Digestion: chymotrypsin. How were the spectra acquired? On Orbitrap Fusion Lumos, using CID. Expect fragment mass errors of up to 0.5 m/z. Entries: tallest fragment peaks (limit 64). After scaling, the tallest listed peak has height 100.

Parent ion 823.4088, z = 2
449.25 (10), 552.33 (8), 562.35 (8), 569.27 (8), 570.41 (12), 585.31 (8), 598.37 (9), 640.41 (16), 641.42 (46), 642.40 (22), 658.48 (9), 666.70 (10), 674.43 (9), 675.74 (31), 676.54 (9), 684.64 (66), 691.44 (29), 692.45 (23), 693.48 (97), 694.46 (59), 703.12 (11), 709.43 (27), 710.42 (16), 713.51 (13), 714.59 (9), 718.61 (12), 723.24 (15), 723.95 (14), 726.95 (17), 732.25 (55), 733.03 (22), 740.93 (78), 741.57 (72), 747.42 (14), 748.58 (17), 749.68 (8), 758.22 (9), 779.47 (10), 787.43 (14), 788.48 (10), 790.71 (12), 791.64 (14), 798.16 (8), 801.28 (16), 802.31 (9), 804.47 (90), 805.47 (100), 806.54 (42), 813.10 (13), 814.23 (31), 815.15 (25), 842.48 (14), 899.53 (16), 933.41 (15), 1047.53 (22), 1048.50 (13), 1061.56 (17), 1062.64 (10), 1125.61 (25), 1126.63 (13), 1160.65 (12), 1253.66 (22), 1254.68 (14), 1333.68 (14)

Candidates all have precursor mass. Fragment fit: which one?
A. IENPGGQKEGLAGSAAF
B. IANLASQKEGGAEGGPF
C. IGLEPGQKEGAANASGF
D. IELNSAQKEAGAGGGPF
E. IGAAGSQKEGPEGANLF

Choose E, IGAAGSQKEGPEGANLF. The number of matched b and y ions is 3 for A, 5 for B, 3 for C, 3 for D and 14 for E.

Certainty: confident
Peak identities:
- 585.31: b7
- 684.64: b15²⁺
- 703.12: y14²⁺
- 713.51: b8
- 740.93: b16²⁺
- 747.42: y7
- 787.43: y8-NH3
- 804.47: y8
- 814.23: precursor-H2O²⁺
- 842.48: b9
- 899.53: b10
- 933.41: y9
- 1061.56: y10
- 1062.64: y10 M+1
- 1125.61: b12
- 1126.63: b12 M+1
- 1253.66: b14
- 1254.68: b14 M+1
- 1333.68: y13